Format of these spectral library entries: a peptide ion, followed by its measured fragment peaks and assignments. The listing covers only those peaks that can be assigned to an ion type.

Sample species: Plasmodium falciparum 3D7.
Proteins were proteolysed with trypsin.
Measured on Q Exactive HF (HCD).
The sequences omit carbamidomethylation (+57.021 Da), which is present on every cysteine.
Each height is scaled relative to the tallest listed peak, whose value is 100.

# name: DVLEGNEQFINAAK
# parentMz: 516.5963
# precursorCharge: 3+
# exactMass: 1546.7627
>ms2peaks
120.0812  32 imm F | 129.1026  13 y1-H2O | 130.0866  7 y1-NH3 | 147.1131  14 y1 | 172.0716  5 internal-GN |
186.0877  9 internal-NA | 187.1079  100 a2 | 201.1236  30 y2-NH3 | 215.1029  29 b2 | 215.1393  16 internal-LE-CO |
218.1505  14 y2 | 228.1348  8 internal-IN | 243.1340  13 internal-LE | 257.1251  6 internal-NAA | 283.1033  8 internal-EGN-H2O |
289.1873  12 y3 | 299.1717  10 internal-INA | 301.1133  7 internal-EGN | 328.1868  6 b3 | 375.2030  7 internal-FIN |
386.2029  7 y4-NH3 | 403.2302  28 y4 | 663.3829  18 y6 | 774.4174  4 y7-NH3
//
Confidence: 0.99